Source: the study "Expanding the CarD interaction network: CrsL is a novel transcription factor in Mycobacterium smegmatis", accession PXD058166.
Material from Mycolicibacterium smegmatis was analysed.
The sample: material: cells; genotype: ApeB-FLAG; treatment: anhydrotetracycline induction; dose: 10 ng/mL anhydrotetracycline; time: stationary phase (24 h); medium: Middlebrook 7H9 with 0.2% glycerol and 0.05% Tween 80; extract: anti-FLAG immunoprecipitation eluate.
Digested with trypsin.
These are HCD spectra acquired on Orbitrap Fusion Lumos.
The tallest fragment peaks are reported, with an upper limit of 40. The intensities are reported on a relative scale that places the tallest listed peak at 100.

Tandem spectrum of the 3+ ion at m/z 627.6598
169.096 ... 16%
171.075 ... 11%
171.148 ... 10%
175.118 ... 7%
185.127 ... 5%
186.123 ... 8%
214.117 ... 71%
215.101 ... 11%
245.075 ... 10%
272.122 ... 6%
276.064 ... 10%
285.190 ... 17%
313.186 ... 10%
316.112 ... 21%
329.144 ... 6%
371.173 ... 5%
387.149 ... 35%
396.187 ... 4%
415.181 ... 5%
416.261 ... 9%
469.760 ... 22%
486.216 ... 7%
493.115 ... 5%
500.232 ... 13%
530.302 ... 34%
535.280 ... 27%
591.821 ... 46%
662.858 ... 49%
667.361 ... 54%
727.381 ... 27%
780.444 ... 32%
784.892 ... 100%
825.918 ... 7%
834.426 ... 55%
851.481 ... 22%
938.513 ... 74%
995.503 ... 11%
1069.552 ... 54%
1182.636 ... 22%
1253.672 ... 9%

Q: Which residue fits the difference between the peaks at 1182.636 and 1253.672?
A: The observed gap, 71.036, agrees with the residue mass of alanine (A), 71.037.

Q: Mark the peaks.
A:
175.12,y(1)
185.13,internal-AL
186.12,a(3)
214.12,b(3)
215.10,internal-VD
245.08,internal-DE
272.12,internal-EAA
285.19,a(4)
313.19,b(4)
316.11,internal-DEA
387.15,internal-DEAA
415.18,internal-VDEA
416.26,y(4)
469.76,y(9)++
530.30,y(5)
535.28,y(10)++
591.82,y(11)++
662.86,y(13)++
667.36,y(6)
727.38,y(14)++
780.44,y(7)
784.89,y(15)++
825.92,y(16)-NH3++
834.43,y(16)++
851.48,y(8)
938.51,y(9)
1069.55,y(10)
1182.64,y(11)
1253.67,y(12)

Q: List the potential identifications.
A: GGVVDEAALMSALHNGALR, probability 0.99

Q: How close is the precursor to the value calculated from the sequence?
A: The calculated m/z comes out at 627.6598, for an error of +0.1 ppm.

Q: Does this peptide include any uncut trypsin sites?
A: No missed sites.